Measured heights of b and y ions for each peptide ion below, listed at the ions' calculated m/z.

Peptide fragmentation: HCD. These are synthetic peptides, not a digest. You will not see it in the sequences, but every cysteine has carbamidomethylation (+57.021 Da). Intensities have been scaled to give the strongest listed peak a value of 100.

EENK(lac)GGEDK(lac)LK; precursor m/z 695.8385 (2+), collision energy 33
x = 147.113; intensity = 11; label = y1,
x = 259.092; intensity = 10; label = b2,
x = 260.197; intensity = 9; label = y2,
x = 344.151; intensity = 1; label = b6^2,
x = 373.135; intensity = 3; label = b3,
x = 460.313; intensity = 11; label = y3,
x = 509.774; intensity = 7; label = y8^2,
x = 566.796; intensity = 1; label = y9^2,
x = 573.251; intensity = 4; label = b4,
x = 575.340; intensity = 11; label = y4,
x = 630.273; intensity = 1; label = b5,
x = 704.383; intensity = 5; label = y5,
x = 761.404; intensity = 28; label = y6,
x = 818.425; intensity = 100; label = y7,
x = 931.364; intensity = 1; label = b8,
x = 1018.542; intensity = 15; label = y8,
x = 1132.584; intensity = 11; label = y9,
x = 1261.627; intensity = 1; label = y10

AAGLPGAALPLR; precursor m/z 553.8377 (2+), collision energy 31
x = 143.081; intensity = 11; label = b2,
x = 175.119; intensity = 14; label = y1,
x = 200.103; intensity = 51; label = b3,
x = 288.203; intensity = 4; label = y2,
x = 313.187; intensity = 6; label = b4,
x = 320.711; intensity = 1; label = y6^2,
x = 385.256; intensity = 10; label = y3,
x = 397.748; intensity = 29; label = y8^2,
x = 410.240; intensity = 6; label = b5,
x = 454.290; intensity = 2; label = y9^2,
x = 498.340; intensity = 4; label = y4,
x = 538.298; intensity = 1; label = b7,
x = 569.377; intensity = 5; label = y5,
x = 640.414; intensity = 6; label = y6,
x = 697.436; intensity = 10; label = y7,
x = 722.420; intensity = 4; label = b9,
x = 794.488; intensity = 100; label = y8,
x = 907.572; intensity = 1; label = y9,
x = 964.594; intensity = 3; label = y10

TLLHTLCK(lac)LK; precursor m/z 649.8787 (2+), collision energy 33
x = 147.113; intensity = 78; label = y1,
x = 215.139; intensity = 100; label = b2,
x = 260.197; intensity = 32; label = y2,
x = 460.313; intensity = 13; label = y3,
x = 465.282; intensity = 19; label = b4,
x = 679.414; intensity = 11; label = b6